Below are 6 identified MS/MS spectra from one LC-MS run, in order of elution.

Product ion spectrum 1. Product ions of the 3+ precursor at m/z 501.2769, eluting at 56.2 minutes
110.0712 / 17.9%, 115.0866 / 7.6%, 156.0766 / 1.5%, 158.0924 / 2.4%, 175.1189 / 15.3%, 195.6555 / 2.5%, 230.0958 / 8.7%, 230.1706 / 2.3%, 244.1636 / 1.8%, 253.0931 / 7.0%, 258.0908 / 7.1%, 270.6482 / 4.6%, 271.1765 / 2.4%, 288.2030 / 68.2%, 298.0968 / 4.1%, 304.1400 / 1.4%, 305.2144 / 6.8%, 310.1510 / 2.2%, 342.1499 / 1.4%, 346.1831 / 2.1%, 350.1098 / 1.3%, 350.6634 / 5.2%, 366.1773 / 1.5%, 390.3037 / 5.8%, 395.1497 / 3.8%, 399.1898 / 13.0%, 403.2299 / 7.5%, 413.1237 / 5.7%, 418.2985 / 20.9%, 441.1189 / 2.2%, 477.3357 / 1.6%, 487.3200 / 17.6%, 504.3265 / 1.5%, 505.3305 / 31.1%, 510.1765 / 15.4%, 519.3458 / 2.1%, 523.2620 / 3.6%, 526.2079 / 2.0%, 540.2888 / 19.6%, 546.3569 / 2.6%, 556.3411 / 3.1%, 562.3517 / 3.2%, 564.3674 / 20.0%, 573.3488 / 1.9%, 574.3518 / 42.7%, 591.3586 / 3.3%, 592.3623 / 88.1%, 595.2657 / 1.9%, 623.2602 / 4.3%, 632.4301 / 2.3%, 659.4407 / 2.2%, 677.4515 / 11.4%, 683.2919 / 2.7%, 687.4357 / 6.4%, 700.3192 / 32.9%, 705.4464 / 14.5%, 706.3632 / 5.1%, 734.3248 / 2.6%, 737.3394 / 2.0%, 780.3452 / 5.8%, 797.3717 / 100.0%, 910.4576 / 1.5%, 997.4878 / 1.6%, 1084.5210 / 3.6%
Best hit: [TMTpro]-LSSIPC[Carbamidomethyl]HDIR
Match probability: 0.99
Observed mass: 1500.809 Da
Fragment ions: 110.0712 is immonium H | 158.0924 is y1-NH3 | 175.1189 is y1 | 230.0958 is internal-PC[Carbamidomethyl]-CO | 253.0931 is internal-HD | 258.0908 is internal-PC[Carbamidomethyl] | 270.6482 is y4(2+) | 271.1765 is y2-NH3 | 288.2030 is y2 | 298.0968 is internal-C[Carbamidomethyl]H | 305.2144 is cleaved tag | 342.1499 is y5-NH3(2+) | 350.6634 is y5(2+) | 366.1773 is internal-HDI | 390.3037 is a1 | 395.1497 is internal-PC[Carbamidomethyl]H | 399.1898 is y6(2+) | 403.2299 is y3 | 413.1237 is internal-C[Carbamidomethyl]HD | 418.2985 is b1 | 477.3357 is a2 | 487.3200 is b2-H2O | 505.3305 is b2 | 510.1765 is internal-PC[Carbamidomethyl]HD | 523.2620 is y4-NH3 | 526.2079 is internal-C[Carbamidomethyl]HDI | 540.2888 is y4 | 564.3674 is a3 | 574.3518 is b3-H2O | 592.3623 is b3 | 623.2602 is internal-PC[Carbamidomethyl]HDI | 677.4515 is a4 | 683.2919 is y5-NH3 | 687.4357 is b4-H2O | 700.3192 is y5 | 705.4464 is b4 | 780.3452 is y6-NH3 | 797.3717 is y6 | 910.4576 is y7 | 997.4878 is y8 | 1084.5210 is y9

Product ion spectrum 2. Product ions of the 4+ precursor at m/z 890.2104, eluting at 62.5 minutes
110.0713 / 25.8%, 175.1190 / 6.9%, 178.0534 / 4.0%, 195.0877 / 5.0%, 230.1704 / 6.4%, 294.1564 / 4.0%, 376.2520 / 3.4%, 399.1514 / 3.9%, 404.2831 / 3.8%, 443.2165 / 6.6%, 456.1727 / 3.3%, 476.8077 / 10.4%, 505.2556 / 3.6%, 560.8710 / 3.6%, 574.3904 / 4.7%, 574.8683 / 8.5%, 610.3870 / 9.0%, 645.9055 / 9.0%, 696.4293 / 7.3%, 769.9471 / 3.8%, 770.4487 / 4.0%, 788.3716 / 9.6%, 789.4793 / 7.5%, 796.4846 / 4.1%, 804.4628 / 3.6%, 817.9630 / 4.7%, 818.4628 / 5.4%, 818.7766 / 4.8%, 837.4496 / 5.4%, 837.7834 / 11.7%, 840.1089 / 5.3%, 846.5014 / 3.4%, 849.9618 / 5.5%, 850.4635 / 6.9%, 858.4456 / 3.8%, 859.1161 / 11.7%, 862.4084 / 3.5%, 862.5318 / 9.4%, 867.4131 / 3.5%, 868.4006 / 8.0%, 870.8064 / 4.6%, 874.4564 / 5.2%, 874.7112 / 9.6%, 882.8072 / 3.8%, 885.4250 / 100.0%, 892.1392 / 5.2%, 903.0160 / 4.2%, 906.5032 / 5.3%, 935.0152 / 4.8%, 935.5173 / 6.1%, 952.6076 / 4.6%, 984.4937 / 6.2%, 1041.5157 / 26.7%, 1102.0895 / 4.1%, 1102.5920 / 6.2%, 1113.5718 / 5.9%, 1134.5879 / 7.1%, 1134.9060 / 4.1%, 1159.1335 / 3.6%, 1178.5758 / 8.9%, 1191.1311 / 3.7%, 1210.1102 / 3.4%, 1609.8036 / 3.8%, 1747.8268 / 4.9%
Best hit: [TMTpro]-ASGK[TMTpro]PVAATM[Oxidation]C[Carbamidomethyl]IGPEGDLHGVPPGEC[Carbamidomethyl]AVR
Match probability: 0.99
Observed mass: 3556.812 Da
Fragment ions: 110.0713 is immonium H | 175.1190 is y1 | 195.0877 is internal-HG | 294.1564 is internal-HGV | 376.2520 is b1 | 399.1514 is internal-PEGD | 443.2165 is y8(2+) | 476.8077 is b4(2+) | 505.2556 is y4 | 574.8683 is b6(2+) | 610.3870 is b7(2+) | 645.9055 is b8(2+) | 696.4293 is b9(2+) | 769.9471 is b10(2+) | 770.4487 is b10(2+)+i | 788.3716 is y7 | 849.9618 is b11(2+) | 850.4635 is b11(2+)+i | 867.4131 is y8-H2O | 868.4006 is y8-NH3 | 885.4250 is y8 | 906.5032 is b12(2+) | 935.0152 is b13(2+) | 935.5173 is b13(2+)+i | 952.6076 is b4 | 984.4937 is y9 | 1041.5157 is y10 | 1178.5758 is y11

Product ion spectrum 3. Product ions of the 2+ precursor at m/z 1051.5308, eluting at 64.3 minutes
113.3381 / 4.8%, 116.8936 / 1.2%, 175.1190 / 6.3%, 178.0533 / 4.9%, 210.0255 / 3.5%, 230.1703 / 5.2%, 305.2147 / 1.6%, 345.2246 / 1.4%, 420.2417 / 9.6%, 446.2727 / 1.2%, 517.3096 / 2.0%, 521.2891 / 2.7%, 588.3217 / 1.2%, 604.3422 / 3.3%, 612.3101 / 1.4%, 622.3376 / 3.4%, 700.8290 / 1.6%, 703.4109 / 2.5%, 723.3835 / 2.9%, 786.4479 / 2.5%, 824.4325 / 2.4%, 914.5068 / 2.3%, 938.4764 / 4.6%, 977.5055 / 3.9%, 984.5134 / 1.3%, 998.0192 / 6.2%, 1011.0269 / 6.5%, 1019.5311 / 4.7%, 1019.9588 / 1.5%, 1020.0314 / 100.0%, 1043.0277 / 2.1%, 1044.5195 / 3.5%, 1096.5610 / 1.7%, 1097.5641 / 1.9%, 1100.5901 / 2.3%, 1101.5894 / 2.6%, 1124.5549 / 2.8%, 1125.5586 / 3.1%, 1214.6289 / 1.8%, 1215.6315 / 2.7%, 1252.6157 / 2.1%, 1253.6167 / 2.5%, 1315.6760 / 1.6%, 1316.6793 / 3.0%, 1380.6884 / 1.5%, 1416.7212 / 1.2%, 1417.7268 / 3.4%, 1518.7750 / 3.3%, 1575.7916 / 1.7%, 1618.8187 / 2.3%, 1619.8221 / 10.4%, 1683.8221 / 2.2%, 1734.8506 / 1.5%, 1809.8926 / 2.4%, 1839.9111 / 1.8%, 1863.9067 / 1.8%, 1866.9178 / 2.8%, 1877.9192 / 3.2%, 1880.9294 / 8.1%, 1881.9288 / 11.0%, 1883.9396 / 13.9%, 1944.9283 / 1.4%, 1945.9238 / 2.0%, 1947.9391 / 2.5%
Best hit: [TMTpro]-DTTTTNWQM[Oxidation]VSATVAR
Match probability: 0.99
Observed mass: 2101.047 Da
Fragment ions: 175.1190 is y1 | 305.2147 is cleaved tag | 345.2246 is y3 | 420.2417 is b1 | 446.2727 is y4 | 517.3096 is y5 | 521.2891 is b2 | 604.3422 is y6 | 622.3376 is b3 | 703.4109 is y7 | 723.3835 is b4 | 786.4479 is y8-CH4SO | 824.4325 is b5 | 914.5068 is y9-CH4SO | 938.4764 is b6 | 1019.5311 is precursor-CH4SO(2+) | 1096.5610 is a7 | 1097.5641 is a7+i | 1100.5901 is y10-CH4SO | 1101.5894 is y10-CH4SO+i | 1124.5549 is b7 | 1125.5586 is b7+i | 1214.6289 is y11-CH4SO | 1252.6157 is b8 | 1253.6167 is b8+i | 1315.6760 is y12-CH4SO | 1416.7212 is y13-CH4SO | 1618.8187 is y15-CH4SO

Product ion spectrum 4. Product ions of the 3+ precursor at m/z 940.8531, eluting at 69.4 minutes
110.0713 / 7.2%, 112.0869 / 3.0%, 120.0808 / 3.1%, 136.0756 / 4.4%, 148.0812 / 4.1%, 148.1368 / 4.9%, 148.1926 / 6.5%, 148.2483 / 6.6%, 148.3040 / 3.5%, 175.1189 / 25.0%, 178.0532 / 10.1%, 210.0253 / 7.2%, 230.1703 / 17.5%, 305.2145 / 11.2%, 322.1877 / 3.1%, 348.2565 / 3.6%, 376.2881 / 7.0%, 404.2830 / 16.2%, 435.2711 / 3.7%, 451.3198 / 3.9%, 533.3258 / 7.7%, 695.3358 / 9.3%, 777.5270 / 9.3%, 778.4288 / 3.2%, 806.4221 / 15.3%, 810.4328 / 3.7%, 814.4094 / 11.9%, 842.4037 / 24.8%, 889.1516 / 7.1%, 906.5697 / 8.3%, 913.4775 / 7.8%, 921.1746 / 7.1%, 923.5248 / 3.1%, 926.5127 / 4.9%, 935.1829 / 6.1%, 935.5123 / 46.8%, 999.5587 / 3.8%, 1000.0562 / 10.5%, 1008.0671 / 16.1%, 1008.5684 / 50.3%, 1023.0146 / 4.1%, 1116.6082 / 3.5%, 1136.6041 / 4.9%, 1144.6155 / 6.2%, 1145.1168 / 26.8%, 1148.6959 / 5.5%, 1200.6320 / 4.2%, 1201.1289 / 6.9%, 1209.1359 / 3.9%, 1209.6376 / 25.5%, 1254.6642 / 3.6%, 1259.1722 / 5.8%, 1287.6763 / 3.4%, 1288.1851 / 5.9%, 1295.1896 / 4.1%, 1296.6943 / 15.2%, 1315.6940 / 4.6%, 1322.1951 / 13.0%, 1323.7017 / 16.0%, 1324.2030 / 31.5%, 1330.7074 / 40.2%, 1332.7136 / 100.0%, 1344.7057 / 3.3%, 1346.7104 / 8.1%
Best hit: [TMTpro]-VEGSEPSVTYYRLEEVAK[TMTpro]R
Match probability: 0.90
Observed mass: 2819.537 Da
Fragment ions: 112.0869 is immonium R-NH3 | 136.0756 is immonium Y | 175.1189 is y1 | 305.2145 is cleaved tag | 376.2881 is a1 | 404.2830 is b1 | 533.3258 is b2 | 777.5270 is y4 | 778.4288 is a5 | 806.4221 is b5 | 906.5697 is y5 | 935.1829 is precursor-NH3(3+) | 999.5587 is y14-NH3(2+) | 1008.0671 is y14(2+) | 1144.6155 is y17(2+) | 1148.6959 is y7 | 1200.6320 is y18-NH3(2+) | 1201.1289 is y18-NH3(2+)+i | 1209.1359 is y18(2+)

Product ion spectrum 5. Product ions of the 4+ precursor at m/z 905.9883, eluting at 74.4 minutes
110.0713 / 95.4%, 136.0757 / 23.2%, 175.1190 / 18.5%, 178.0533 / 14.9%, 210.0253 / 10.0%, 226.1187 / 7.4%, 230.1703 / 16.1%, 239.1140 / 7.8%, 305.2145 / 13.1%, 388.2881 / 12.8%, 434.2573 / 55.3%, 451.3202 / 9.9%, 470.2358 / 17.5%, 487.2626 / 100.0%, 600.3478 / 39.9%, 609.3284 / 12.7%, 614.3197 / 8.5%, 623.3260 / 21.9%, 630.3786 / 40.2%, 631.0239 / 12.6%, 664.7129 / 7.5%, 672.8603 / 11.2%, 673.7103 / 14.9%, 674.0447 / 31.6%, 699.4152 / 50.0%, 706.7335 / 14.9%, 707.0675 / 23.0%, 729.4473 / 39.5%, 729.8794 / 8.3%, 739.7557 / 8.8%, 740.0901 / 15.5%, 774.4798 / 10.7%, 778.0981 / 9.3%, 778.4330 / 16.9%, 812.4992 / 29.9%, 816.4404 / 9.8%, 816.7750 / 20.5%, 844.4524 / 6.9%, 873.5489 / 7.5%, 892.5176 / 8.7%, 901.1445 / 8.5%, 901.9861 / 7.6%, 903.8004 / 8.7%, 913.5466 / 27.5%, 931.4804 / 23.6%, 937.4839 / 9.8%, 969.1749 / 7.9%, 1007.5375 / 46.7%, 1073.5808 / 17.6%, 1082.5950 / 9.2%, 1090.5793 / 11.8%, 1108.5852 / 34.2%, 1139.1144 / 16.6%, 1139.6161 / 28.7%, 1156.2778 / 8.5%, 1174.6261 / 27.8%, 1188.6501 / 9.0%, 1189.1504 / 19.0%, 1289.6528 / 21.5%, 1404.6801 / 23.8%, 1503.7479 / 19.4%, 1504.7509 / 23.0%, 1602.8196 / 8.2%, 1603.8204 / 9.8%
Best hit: [TMTpro]-EPVVYDTHVNK[TMTpro]QVVDDTC[Carbamidomethyl]TLVIPQSR
Match probability: 0.99
Observed mass: 3619.924 Da
Fragment ions: 110.0713 is immonium H | 136.0757 is immonium Y | 175.1190 is y1 | 226.1187 is internal-PQ | 239.1140 is internal-TH | 305.2145 is cleaved tag | 434.2573 is b1 | 470.2358 is y4-NH3 | 487.2626 is y4 | 600.3478 is y5 | 614.3197 is b8-H2O(2+) | 623.3260 is b8(2+) | 630.3786 is b3 | 631.0239 is b11(3+) | 672.8603 is b9(2+) | 673.7103 is b12(3+) | 674.0447 is b12(3+)+i | 699.4152 is y6 | 706.7335 is b13(3+) | 707.0675 is b13(3+)+i | 729.4473 is b4 | 729.8794 is b10(2+) | 739.7557 is b14(3+) | 740.0901 is b14(3+)+i | 774.4798 is internal-VNK[TMTpro]Q | 778.0981 is b15(3+) | 778.4330 is b15(3+)+i | 812.4992 is y7 | 816.4404 is b16(3+) | 816.7750 is b16(3+)+i | 892.5176 is b5 | 913.5466 is y8 | 1007.5375 is b6 | 1073.5808 is y9 | 1090.5793 is b7-H2O | 1108.5852 is b7 | 1139.1144 is y17(2+) | 1139.6161 is y17(2+)+i | 1174.6261 is y10 | 1188.6501 is y18(2+) | 1189.1504 is y18(2+)+i | 1289.6528 is y11 | 1404.6801 is y12 | 1503.7479 is y13 | 1504.7509 is y13+i | 1602.8196 is y14 | 1603.8204 is y14+i

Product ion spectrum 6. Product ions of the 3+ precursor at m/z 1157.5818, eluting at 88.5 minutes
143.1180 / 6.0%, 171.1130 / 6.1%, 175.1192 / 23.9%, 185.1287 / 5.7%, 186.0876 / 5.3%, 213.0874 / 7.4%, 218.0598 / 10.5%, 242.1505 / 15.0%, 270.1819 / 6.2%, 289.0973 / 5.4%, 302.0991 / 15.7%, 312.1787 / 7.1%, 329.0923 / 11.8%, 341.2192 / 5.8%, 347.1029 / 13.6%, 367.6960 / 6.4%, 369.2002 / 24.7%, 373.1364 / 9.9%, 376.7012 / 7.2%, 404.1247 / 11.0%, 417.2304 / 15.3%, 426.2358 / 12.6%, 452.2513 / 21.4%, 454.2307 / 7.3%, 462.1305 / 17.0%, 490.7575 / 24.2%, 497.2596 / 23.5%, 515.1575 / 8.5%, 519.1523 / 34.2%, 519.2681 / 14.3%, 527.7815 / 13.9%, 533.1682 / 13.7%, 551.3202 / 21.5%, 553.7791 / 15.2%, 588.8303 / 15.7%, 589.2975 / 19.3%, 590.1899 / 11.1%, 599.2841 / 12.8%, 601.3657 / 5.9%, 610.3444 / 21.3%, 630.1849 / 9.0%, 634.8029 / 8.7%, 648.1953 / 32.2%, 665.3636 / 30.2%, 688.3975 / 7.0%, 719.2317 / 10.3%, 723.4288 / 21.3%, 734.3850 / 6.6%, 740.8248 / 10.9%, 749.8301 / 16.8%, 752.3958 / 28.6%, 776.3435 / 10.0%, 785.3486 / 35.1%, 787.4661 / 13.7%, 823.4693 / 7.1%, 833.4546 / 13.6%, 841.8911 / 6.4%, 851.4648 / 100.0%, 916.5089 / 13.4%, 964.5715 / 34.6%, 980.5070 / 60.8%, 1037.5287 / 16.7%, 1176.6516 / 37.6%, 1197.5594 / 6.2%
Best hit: [TMTpro]-M[Oxidation]VNSVEGC[Carbamidomethyl]ADDALAGLVASNPDLQLLQGHR
Match probability: 0.99
Observed mass: 3469.724 Da
Fragment ions: 143.1180 is internal-GL-CO | 171.1130 is internal-GL | 175.1192 is y1 | 185.1287 is internal-AL | 186.0876 is internal-QG | 213.0874 is internal-PD | 218.0598 is internal-GC[Carbamidomethyl] | 242.1505 is internal-LQ | 270.1819 is internal-GLV | 289.0973 is internal-GC[Carbamidomethyl]A | 302.0991 is internal-ADD | 312.1787 is y2 | 329.0923 is internal-EGC[Carbamidomethyl]-H2O | 341.2192 is internal-AGLV | 347.1029 is internal-EGC[Carbamidomethyl] | 369.2002 is y3 | 373.1364 is internal-ADDA | 404.1247 is internal-GC[Carbamidomethyl]AD | 452.2513 is b1 | 454.2307 is internal-PDLQ | 462.1305 is internal-C[Carbamidomethyl]ADD | 497.2596 is y4 | 551.3202 is b2 | 588.8303 is y10(2+) | 601.3657 is b3-CH4SO | 610.3444 is y5 | 665.3636 is b3 | 688.3975 is b4-CH4SO | 723.4288 is y6 | 734.3850 is b4-H2O | 752.3958 is b4 | 787.4661 is b5-CH4SO | 823.4693 is a5 | 833.4546 is b5-H2O | 851.4648 is b5 | 916.5089 is b6-CH4SO | 964.5715 is y8 | 980.5070 is b6 | 1037.5287 is b7 | 1176.6516 is y10 | 1197.5594 is b8

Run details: Organisms in this study: Acyrthosiphon pisum and Mus musculus. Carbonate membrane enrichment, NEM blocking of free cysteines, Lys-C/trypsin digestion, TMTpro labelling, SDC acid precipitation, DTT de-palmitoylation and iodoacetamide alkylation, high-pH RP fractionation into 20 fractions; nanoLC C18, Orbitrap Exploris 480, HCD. Sample details: material: tissue membrane protein fraction (pooled TMT mix of six tissues); tmt channels: kidney, heart, brain, liver, brown adipose tissue, white adipose tissue (2 replicates each), tissue mixture; extract: SDC-ACE enriched de-palmitoylated peptides; method: TMTpro labelling, high pH RP fractionation, Orbitrap Exploris 480, HCD; fraction: high pH fraction 04. Protein digestion was performed with trypsin. Note that fragmentation was by HCD.